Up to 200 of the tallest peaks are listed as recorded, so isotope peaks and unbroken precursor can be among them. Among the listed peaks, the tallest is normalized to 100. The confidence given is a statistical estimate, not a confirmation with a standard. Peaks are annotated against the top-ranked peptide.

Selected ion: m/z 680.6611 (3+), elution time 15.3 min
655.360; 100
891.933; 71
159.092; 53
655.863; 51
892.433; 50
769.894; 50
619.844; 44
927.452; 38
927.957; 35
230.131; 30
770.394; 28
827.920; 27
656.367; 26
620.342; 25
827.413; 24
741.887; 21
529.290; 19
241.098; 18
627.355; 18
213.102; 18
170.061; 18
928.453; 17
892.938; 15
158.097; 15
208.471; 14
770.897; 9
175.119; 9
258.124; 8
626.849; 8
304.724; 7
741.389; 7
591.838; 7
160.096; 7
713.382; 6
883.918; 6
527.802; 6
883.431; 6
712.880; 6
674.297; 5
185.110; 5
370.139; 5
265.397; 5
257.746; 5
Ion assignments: 175.119 (y1 +R) | 529.290 (y4 +PWA) | 527.802 (y8++) | 619.844 (y10++ +PS) | 655.360 (y11++ +A) | 712.880 (y12++ +D) | 741.389 (y13++ +G) | 769.894 (y14++ +G) | 827.413 (y15++ +D) | 891.933 (y16++ +E) | 927.452 (y17++ +A) | 258.124 (b2 +WA) | 230.131 (a2) | 159.092 (imm. W) | 160.096 (imm. W isotope) | 620.342 (y10++ isotope) | 655.863 (y11++ isotope) | 656.367 (y11++ 2nd isotope) | 713.382 (y12++ isotope) | 770.394 (y14++ isotope) | 770.897 (y14++ 2nd isotope) | 827.920 (y15++ isotope) | 892.433 (y16++ isotope) | 892.938 (y16++ 2nd isotope) | 927.957 (y17++ isotope) | 928.453 (y17++ 2nd isotope)
Proposed peptide: WAEDGGDAPSPSK(+57.02)RPWAR (moderate)
Observed mass: 2038.961 Da

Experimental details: The specimen is from Homo sapiens. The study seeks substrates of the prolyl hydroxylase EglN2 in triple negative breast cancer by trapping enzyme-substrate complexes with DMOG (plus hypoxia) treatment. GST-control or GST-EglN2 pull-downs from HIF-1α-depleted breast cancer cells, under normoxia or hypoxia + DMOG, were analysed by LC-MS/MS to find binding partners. Experimental condition: material: cell lysate GST pull-down; extract: GST affinity purification, tryptic peptides. The proteins had been digested by trypsin. Instrument = Q Exactive; fragmentation = HCD.